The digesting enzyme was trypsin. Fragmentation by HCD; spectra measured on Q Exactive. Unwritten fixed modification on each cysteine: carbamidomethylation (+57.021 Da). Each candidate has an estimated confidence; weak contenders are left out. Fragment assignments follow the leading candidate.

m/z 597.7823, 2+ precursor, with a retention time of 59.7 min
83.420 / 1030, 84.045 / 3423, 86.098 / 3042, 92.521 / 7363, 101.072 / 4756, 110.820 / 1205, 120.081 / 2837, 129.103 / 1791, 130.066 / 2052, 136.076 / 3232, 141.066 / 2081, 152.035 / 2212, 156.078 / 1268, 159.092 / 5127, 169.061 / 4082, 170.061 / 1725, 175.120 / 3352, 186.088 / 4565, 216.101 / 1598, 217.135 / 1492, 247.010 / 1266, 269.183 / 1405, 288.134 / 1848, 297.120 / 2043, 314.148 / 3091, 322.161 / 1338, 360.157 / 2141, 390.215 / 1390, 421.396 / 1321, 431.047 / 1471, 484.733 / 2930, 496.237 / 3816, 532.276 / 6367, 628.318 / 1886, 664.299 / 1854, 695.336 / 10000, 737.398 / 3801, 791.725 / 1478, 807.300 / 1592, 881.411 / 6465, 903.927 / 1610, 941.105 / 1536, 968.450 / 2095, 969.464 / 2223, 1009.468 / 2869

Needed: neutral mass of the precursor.
The expression (m/z − 1.00728) × 2 evaluates to 1193.550 Da.

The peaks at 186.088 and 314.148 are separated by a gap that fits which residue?
Peak-to-peak difference 128.060; matches glutamine (Q), residue mass 128.059.

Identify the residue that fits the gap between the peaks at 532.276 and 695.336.
Here the gap is 163.060, a match for tyrosine (Y) with its residue mass of 163.063.

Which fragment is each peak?
175.120 -> y1 +R; 532.276 -> y4 +EVE; 695.336 -> y5 +Y; 881.411 -> y6 +W; 1009.468 -> y7 +Q; 186.088 -> b2 +GQ; 314.148 -> b3 +Q; 496.237 -> y7-H2O 2+; 169.061 -> b2-NH3; 297.120 -> b3-NH3; 84.045 -> immonium E-H2O; 101.072 -> immonium Q; 136.076 -> immonium Y; 159.092 -> immonium W

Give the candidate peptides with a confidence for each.
GQQWYEVER (0.99)